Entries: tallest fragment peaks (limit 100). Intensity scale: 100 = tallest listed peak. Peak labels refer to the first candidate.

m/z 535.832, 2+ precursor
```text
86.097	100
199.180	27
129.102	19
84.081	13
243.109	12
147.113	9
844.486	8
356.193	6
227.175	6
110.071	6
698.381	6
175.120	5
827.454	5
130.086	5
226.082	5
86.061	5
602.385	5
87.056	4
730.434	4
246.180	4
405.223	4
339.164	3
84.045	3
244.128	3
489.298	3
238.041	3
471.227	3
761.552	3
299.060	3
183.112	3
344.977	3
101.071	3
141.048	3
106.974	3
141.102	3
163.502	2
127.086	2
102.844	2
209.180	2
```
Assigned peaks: 147.113: y1 +K | 246.180: y2 +V | 489.298: y4 +DK | 602.385: y5 +I | 730.434: y6 +Q | 844.486: y7 +N | 227.175: b2 +IL | 129.102: y1-H2O | 130.086: y1-NH3 | 827.454: y7-NH3 | 199.180: a2 | 243.109: internal NQ | 244.128: internal DK | 356.193: internal LNQ | 84.045: Q-NH3 immonium | 84.081: K-NH3 immonium | 86.097: L/I immonium | 87.056: N immonium | 101.071: Q immonium
Assignment: ILNQIDKVK - 99%
Chemical formula: C48H87N13O14 | Calculated mass: 1069.6495 Da | Matched intensity: 78% | Cleavages seen: 6 of 8 | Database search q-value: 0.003 | Neutral mass: 1069.649 Da | Termini: one end was not made by the enzyme | Order not shown by the fragments: D6-K7

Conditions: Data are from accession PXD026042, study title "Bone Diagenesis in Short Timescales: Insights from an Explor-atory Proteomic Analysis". The analysed material came from Rattus rattus. Sample conditions: material: limb bone; extract: acid-insoluble guanidine hydrochloride extract. Digestion protease: trypsin. For these measurements the instrument was Q Exactive HF.